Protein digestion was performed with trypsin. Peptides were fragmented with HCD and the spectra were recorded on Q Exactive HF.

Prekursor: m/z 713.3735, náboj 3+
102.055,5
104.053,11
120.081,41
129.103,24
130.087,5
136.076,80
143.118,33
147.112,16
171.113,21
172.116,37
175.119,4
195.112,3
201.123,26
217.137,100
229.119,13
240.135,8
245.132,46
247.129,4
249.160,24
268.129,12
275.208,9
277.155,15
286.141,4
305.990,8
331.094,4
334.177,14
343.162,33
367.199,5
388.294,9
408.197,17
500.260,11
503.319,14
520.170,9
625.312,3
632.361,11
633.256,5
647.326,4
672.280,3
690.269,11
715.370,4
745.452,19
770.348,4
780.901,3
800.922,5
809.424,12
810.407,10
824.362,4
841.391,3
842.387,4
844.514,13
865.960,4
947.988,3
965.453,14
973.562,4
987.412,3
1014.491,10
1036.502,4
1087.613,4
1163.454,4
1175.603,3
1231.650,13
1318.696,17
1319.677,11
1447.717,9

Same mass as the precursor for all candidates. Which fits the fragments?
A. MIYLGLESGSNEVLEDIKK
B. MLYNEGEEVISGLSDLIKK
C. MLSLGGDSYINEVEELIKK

A: MIYLGLESGSNEVLEDIKK.

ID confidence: very strong
Assigned peaks: a2 217.137, Imm-Y 136.076, b2 245.132, int. NEV 343.162, int. LG-CO 143.118, int. EV-CO 201.123, y1-H2O 129.103, int. IY-CO 249.160, int. LG 171.113, y6 745.452, b3 408.197, y12 1318.696, y1 147.112, int. IY 277.155, int. YLG 334.177, y4 503.319, y11 1231.650, int. EV 229.119, y7 844.514, y15^2 809.424, Imm-M 104.053, y5 632.361, y2 275.208, y13 1447.717, y3 388.294, y1-NH3 130.087, Imm-E 102.055, y15-NH3^2 800.922, y8 973.562, y13-H2O^2 715.370, y9 1087.613, y16^2 865.960, y14^2 780.901